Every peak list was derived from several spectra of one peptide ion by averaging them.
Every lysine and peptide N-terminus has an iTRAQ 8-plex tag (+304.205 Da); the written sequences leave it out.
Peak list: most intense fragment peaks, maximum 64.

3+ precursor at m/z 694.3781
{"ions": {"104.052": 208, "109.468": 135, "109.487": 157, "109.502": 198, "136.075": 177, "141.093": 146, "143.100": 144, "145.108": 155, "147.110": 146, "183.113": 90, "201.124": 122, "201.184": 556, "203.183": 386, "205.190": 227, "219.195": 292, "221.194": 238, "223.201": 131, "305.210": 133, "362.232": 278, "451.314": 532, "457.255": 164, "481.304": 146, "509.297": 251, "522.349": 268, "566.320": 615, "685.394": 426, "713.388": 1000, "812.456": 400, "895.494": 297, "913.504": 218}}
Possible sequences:
* GFGFVTMGSIEEAK | 0.99
Matched intensity: 61%; Cleavages seen: 8 of 13; Protein: RNA-binding protein CP33, chloroplastic (CP33, Q39061); Species: Arabidopsis thaliana; Residues whose order the peaks leave open: M7-E12
Fragment assignments:
104.052: immonium M
183.113: internal VT-18
201.124: internal VT
305.210: cleaved tag
362.232: b1
451.314: y1
481.304: a2
509.297: b2
522.349: y2
566.320: b3
685.394: a4
713.388: b4
812.456: b5
895.494: b6-18
913.504: b6

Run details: Species sampled: Arabidopsis thaliana. Fragmentation used: HCD.